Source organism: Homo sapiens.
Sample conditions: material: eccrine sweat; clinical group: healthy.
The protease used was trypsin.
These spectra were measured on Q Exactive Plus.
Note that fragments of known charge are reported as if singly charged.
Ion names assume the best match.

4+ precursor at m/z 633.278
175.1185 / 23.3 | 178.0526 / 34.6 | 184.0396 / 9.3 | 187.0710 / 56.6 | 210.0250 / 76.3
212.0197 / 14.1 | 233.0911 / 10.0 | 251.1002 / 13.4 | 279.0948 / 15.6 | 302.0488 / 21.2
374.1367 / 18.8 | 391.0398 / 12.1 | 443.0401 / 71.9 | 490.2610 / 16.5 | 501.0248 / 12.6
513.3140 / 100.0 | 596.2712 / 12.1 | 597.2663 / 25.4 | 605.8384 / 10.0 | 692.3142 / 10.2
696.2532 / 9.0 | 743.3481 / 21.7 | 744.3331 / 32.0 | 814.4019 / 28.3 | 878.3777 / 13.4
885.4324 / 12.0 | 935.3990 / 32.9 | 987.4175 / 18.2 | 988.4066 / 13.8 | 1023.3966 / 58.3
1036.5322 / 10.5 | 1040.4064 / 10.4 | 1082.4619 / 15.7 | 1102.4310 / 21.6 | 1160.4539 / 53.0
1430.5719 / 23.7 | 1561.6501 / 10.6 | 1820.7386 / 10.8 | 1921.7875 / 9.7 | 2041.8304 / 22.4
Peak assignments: b_2 = 187.07, y_5 = 490.26, y_10 = 1023.40, b_21-H2O++ = 1040.41, y_11 = 1160.45, y_14 = 1430.57, y_15 = 1561.65, y_18 = 1820.74, y_19 = 1921.79, y_20-NH3 = 2041.83
Match: DAATLHTSTAMAAQHGMDDDGTGQK, probable
Mods: none; Calculated monoisotopic mass: 2529.0860 Da; Backbone bonds with an ion: 8 of 24; From protein: Gelsolin (GSN, P06396); Protein positions: 423-447; Organism: Homo sapiens; Neutral mass: 2529.083 Da; Termini: one end was not made by the enzyme; Order not fixed by the main ion series: D1-A2, A3-H6, S8-A10, A12-Q14, G16-D20, G21-K25